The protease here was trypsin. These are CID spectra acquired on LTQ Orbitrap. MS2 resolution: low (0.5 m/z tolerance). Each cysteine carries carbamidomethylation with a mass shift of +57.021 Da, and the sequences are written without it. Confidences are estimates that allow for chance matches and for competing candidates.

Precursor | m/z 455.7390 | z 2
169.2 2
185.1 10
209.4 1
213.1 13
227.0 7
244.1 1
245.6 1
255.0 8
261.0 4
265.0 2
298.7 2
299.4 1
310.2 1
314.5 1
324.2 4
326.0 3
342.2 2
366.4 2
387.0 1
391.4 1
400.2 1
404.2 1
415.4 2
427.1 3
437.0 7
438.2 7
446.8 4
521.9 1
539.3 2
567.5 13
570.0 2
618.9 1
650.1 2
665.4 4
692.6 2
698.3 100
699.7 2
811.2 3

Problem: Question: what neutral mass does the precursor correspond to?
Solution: Mass (neutral) 909.463 Da, computed as (m/z − 1.00728) × 2.

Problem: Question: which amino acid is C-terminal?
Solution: It is lysine (K).

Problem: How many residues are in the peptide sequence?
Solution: Number of residues: 8.

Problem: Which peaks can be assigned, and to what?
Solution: 438.2 [y4], 567.5 [y5], 698.3 [y6], 213.1 [b2], 185.1 [a2], 446.8 [precursor-H2O 2+]

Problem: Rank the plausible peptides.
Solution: VIMEFSGK [almost certain]